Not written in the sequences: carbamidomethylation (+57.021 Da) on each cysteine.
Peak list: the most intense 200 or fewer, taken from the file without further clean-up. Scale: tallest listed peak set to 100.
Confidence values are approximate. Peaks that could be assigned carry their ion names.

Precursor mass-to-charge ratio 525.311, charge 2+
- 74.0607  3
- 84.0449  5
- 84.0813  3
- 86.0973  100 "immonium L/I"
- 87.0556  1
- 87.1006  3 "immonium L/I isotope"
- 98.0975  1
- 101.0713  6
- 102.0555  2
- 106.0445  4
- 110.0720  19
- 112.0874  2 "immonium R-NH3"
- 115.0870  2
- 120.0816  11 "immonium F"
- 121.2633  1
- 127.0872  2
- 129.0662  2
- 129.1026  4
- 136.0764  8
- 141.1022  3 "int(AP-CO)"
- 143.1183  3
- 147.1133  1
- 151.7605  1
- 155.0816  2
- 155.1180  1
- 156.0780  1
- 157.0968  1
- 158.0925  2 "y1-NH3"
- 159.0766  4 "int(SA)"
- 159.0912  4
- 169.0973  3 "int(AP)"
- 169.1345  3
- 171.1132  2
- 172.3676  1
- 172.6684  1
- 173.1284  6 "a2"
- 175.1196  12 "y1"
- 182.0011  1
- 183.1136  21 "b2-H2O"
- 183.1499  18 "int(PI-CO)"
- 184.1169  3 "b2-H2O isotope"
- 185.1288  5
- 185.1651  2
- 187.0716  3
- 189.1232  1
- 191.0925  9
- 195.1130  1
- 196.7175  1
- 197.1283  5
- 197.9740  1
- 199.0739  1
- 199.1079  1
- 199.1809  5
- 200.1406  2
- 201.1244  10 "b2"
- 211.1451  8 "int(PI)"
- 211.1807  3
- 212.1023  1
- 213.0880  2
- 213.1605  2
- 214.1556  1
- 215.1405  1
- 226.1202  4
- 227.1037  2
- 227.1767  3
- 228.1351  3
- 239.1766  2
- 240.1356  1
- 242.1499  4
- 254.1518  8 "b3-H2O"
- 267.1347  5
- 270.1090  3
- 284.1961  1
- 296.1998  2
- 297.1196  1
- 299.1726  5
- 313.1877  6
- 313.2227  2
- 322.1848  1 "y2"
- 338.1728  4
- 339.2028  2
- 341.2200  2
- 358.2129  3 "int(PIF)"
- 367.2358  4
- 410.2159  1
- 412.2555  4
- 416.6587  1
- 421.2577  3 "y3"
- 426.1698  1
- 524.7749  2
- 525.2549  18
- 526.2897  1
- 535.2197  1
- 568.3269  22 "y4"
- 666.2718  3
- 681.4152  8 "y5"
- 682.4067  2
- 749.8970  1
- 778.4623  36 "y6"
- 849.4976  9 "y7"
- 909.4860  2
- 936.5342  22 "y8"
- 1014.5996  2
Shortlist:
1. ISAPIFVFR (prob. 99%)
PTMs: none
Backbone bonds with an ion: 8 of 8
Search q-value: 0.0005
Protein match: Flavin-dependent thymidylate synthase (thyX, A0ABY3YYY9)
Position in protein: 104-112
Observed mass: 1048.607 Da
Order taken from the database: none

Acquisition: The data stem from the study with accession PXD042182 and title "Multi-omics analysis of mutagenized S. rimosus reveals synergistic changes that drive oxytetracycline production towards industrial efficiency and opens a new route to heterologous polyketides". Sample species: Streptomyces rimosus subsp. rimosus. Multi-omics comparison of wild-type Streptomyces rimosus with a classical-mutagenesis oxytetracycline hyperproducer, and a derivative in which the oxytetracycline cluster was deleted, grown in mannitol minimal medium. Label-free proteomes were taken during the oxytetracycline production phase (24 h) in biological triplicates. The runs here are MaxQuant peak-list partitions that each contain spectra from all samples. Proteins were proteolysed with trypsin. These spectra were measured on Q Exactive HF. Note that fragments of known charge are reported as if singly charged.